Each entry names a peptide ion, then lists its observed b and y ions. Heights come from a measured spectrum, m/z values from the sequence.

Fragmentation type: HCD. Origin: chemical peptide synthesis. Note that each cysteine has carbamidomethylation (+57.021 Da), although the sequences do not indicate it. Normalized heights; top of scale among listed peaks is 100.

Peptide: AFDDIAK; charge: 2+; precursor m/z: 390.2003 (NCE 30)
'147.113': 27 y1
'218.150': 62 y2
'219.113': 13 b2
'331.234': 27 y3
'334.140': 3 b3
'354.682': 3 y6++
'446.261': 22 y4
'449.167': 5 b4
'561.288': 100 y5
'708.356': 32 y6

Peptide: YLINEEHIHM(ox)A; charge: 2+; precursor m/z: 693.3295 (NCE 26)
'237.090': 32 y2
'277.155': 100 b2
'374.149': 28 y3
'390.239': 9 b3
'487.233': 13 y4
'498.714': 23 y8++
'504.282': 4 b4
'555.256': 98 y9++
'575.288': 24 b9++
'611.798': 26 y10++
'624.292': 24 y5
'633.324': 6 b5
'648.806': 38 b10++
'753.335': 24 y6
'762.367': 4 b6
'882.377': 25 y7
'899.426': 14 b7
'996.420': 87 y8
'1012.510': 17 b8
'1109.504': 77 y9
'1149.569': 23 b9
'1222.589': 4 y10

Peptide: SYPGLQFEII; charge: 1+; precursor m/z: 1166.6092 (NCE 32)
'132.102': 4 y1
'245.186': 13 y2
'251.103': 17 b2
'405.177': 100 b4
'518.261': 52 b5
'646.320': 8 b6
'793.388': 13 b7
'916.514': 74 y8
'922.430': 8 b8

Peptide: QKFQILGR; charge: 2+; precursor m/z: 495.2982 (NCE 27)
'175.119': 8 y1
'232.140': 23 y2
'257.161': 3 b2
'345.224': 38 y3
'367.221': 3 y6++
'404.229': 10 b3
'431.269': 14 y7++
'458.309': 32 y4
'532.288': 2 b4
'586.367': 36 y5
'733.436': 100 y6
'861.531': 3 y7

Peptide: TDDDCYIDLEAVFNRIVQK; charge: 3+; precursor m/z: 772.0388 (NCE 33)
'147.113': 32 y1
'217.082': 63 b2
'275.171': 21 y2
'332.109': 30 b3
'374.240': 9 y3
'447.136': 21 b4
'452.772': 5 y7++
'537.825': 16 y9++
'602.346': 14 y10++
'607.166': 5 b5
'658.888': 25 y11++
'716.401': 67 y12++
'757.468': 18 y6
'770.230': 7 b6
'772.943': 100 y13++
'854.475': 75 y14++
'904.536': 70 y7
'934.490': 35 y15++
'992.004': 46 y16++
'998.341': 16 b8
'1003.605': 42 y8
'1049.517': 37 y17++
'1074.642': 49 y9
'1107.031': 18 y18++
'1203.684': 32 y10
'1316.769': 19 y11
'1431.795': 19 y12

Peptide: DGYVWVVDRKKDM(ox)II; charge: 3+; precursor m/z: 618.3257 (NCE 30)
'132.102': 4 y1
'173.056': 6 b2
'245.186': 2 y2
'336.119': 52 b3
'392.221': 3 y3
'435.187': 7 b4
'460.273': 3 y7++
'517.787': 1 y8++
'567.321': 9 y9++
'616.855': 23 y10++
'621.267': 1 b5
'635.343': 2 y5
'709.895': 100 y11++
'759.429': 60 y12++
'840.961': 9 y13++
'861.438': 2 b14++
'869.471': 2 y14++
'919.539': 2 y7
'1133.635': 2 y9

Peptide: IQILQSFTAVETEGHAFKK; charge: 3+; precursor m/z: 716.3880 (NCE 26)
'147.113': 4 y1
'242.150': 68 b2
'355.234': 22 b3
'422.276': 3 y3
'468.318': 3 b4
'493.313': 1 y4
'608.820': 2 y11++
'659.344': 3 y12++
'687.394': 3 y6
'732.878': 6 y13++
'776.394': 21 y14++
'816.436': 3 y7
'840.423': 33 y15++
'896.965': 53 y16++
'917.484': 6 y8
'953.507': 100 y17++
'1017.536': 7 y18++
'1046.526': 8 y9
'1145.595': 4 y10
'1216.632': 4 y11
'1317.680': 5 y12
'1551.780': 3 y14

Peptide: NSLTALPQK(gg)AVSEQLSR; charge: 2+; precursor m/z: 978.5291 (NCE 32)
'175.119': 3 y1
'202.082': 6 b2
'262.151': 1 y2
'315.166': 7 b3
'375.235': 1 y3
'416.214': 4 b4
'487.251': 5 b5
'503.294': 3 y4
'600.335': 3 b6
'630.339': 2 y10++
'632.336': 2 y5
'678.865': 28 y11++
'719.368': 10 y6
'735.407': 3 y12++
'818.437': 6 y7
'889.474': 10 y8
'1131.612': 9 y9
'1259.670': 4 y10
'1356.723': 100 y11
'1469.807': 12 y12
'1540.844': 5 y13
'1641.892': 5 y14

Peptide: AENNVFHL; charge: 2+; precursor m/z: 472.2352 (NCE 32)
'132.102': 4 y1
'201.087': 50 b2
'269.161': 100 y2
'315.130': 6 b3
'416.229': 69 y3
'429.173': 3 b4
'515.298': 16 y4
'528.241': 3 b5
'629.341': 17 y5
'743.383': 47 y6
'872.426': 6 y7

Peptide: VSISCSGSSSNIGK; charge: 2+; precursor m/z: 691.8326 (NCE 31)
'147.113': 11 y1
'187.108': 26 b2
'204.134': 28 y2
'300.192': 3 b3
'317.218': 9 y3
'387.224': 9 b4
'431.261': 8 y4
'498.724': 11 y10++
'518.293': 10 y5
'542.240': 8 y11++
'598.782': 5 y12++
'605.325': 14 y6
'691.308': 69 b7
'749.379': 39 y8
'836.411': 63 y9
'996.441': 49 y10
'1066.447': 7 b11
'1083.474': 100 y11
'1179.531': 3 b12
'1196.558': 13 y12
'1283.590': 9 y13

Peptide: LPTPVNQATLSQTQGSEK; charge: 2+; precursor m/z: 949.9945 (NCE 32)
'147.113': 22 y1
'211.144': 65 b2
'276.155': 13 y2
'312.192': 56 b3
'363.187': 20 y3
'409.245': 2 b4
'420.209': 61 y4
'508.313': 19 b5
'548.267': 27 y5
'622.356': 15 b6
'649.315': 54 y6
'696.342': 6 y13++
'750.414': 13 b7
'777.374': 30 y7
'794.402': 100 y15++
'821.452': 9 b8
'844.926': 17 y16++
'864.406': 85 y8
'893.453': 24 y17++
'922.499': 13 b9
'977.490': 43 y9
'1035.583': 9 b10
'1078.537': 79 y10
'1122.615': 4 b11
'1149.575': 78 y11
'1250.674': 4 b12
'1277.633': 29 y12
'1391.676': 56 y13
'1490.745': 8 y14
'1587.797': 53 y15
'1688.845': 16 y16